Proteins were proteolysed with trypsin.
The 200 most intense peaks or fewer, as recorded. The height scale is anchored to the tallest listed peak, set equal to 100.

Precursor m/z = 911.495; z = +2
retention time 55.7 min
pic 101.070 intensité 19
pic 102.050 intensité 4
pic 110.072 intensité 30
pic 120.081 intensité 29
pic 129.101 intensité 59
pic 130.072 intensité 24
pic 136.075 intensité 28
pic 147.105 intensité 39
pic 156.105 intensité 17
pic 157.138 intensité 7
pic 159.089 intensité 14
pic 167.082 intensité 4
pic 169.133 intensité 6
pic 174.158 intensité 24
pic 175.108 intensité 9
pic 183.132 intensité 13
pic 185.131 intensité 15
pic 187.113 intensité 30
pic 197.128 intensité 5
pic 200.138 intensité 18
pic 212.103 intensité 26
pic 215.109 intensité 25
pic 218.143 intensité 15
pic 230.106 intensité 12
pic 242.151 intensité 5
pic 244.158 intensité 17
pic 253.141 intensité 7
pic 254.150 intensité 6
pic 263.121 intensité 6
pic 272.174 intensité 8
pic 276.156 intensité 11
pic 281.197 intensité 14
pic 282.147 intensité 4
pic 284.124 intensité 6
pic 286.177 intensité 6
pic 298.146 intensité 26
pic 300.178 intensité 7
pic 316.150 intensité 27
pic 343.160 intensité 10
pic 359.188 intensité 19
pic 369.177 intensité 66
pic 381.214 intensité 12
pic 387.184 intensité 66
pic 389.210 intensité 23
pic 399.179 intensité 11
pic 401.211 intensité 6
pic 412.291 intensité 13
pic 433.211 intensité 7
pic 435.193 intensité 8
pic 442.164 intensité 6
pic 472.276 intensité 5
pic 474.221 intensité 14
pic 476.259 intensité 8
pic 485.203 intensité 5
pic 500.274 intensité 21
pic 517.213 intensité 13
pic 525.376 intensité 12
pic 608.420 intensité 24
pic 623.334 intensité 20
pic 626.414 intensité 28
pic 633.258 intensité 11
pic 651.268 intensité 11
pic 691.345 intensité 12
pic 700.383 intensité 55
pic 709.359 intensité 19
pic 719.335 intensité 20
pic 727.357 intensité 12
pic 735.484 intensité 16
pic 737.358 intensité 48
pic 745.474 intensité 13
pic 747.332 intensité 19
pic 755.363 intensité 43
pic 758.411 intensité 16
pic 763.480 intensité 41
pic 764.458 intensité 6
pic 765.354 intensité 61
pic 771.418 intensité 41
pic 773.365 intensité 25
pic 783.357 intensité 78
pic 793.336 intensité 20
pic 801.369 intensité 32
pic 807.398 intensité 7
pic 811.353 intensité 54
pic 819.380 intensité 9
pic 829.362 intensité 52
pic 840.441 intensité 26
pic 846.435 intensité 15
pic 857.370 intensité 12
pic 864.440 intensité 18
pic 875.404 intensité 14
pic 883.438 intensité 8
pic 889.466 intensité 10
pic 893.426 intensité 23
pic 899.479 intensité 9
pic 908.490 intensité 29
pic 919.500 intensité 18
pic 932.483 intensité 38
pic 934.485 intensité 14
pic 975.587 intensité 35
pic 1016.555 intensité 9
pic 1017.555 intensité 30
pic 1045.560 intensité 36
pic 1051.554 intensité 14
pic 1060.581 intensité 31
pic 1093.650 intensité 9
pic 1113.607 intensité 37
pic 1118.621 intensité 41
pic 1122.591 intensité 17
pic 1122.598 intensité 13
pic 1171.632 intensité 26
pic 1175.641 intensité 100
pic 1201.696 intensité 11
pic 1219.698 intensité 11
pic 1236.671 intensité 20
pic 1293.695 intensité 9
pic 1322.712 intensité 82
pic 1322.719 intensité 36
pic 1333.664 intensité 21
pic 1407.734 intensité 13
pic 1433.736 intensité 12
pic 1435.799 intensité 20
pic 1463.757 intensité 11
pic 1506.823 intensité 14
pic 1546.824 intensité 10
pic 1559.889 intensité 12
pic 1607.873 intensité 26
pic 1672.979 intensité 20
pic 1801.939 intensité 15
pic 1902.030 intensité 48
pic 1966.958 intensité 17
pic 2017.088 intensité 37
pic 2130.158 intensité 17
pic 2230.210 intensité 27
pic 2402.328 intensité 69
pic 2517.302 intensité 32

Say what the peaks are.
m/z 110.072: imm. H
m/z 120.081: imm. F
m/z 129.101: y1-H2O
m/z 276.156: y2
m/z 284.124: int. APD
m/z 286.177: int. TAI
m/z 298.146: b3-H2O
m/z 316.150: b3
m/z 369.177: b4-H2O
m/z 387.184: b4
m/z 472.276: a5
m/z 500.274: b5
m/z 700.383: y6
m/z 771.418: y7
m/z 908.490: y8
m/z 1051.554: b10
m/z 1118.621: y10
m/z 1122.591: b11
m/z 1175.641: y11
m/z 1322.712: y12
m/z 1433.736: b14
m/z 1435.799: y13
m/z 1506.823: y14
m/z 1546.824: b15
m/z 1607.873: y15

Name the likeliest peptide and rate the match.
DVTAIFGPIHAPDVIEK, very strong